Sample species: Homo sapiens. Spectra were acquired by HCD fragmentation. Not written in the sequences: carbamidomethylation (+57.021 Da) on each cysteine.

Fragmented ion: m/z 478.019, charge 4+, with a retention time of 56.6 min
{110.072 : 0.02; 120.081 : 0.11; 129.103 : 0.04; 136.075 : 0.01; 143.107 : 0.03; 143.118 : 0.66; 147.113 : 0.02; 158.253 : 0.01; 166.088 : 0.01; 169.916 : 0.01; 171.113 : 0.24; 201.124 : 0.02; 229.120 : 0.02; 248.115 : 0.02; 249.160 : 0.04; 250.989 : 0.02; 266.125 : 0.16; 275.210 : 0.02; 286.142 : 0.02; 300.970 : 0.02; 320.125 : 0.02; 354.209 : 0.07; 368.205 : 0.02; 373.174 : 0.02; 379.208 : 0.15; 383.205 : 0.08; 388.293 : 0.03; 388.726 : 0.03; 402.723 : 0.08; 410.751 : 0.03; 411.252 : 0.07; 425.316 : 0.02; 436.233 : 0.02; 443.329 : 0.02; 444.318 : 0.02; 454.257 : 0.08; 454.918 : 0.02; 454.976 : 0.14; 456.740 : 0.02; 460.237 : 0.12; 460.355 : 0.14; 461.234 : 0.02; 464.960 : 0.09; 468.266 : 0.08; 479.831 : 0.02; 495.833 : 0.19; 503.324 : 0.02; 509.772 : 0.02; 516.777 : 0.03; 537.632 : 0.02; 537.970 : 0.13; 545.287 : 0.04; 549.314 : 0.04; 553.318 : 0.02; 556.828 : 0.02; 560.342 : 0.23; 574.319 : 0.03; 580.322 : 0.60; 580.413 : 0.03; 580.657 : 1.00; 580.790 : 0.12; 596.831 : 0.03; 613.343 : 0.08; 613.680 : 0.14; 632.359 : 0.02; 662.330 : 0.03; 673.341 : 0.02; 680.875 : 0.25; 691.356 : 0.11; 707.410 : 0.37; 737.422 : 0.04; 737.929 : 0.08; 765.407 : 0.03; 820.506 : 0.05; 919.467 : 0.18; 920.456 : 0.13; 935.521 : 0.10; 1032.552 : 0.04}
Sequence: AVGAHLPASGLDIFGDLKK
Conf.: 0.99
Formula: C87H141N23O25
Calculated mass: 1908.0469 Da
Explained intensity: 69%
Cleavages seen: 16 of 18
Source protein: Signal peptidase complex catalytic subunit SEC11C (SEC11C, Q9BY50)
Precursor neutral mass: 1908.047 Da
Labelled peaks: 147.11 is y1 +K, 275.21 is y2 +K, 388.29 is y3 +L, 503.32 is y4 +D, 560.34 is y5 +G, 707.41 is y6 +F, 354.21 is y6^2+, 820.51 is y7 +I, 410.75 is y7^2+, 935.52 is y8 +D, 468.27 is y8^2+, 553.32 is y10^2+ +GL, 596.83 is y11^2+ +S, 632.36 is y12^2+ +A, 680.88 is y13^2+ +P, 454.26 is y13^3+, 737.42 is y14^2+ +L, 537.63 is y15^3+ +H, 580.32 is y17^3+ +GA, 613.34 is y18^3+ +V, 171.11 is b2 +AV, 436.23 is b5 +GAH, 549.31 is b6 +L, 402.72 is b9^2+ +PAS, 545.29 is b12^2+ +GLD, 129.10 is y1-18, 143.12 is a2, 201.12 is int(LD-28), 229.12 is int(LD), 266.13 is int(GAH), 286.14 is int(GLD), 320.13 is int(FGD), 373.17 is int(SGLD), 379.21 is int(GAHL), 110.07 is Imm-H, 120.08 is Imm-F, 580.66 is y17^3+ 13C, 613.68 is y18^3+ 13C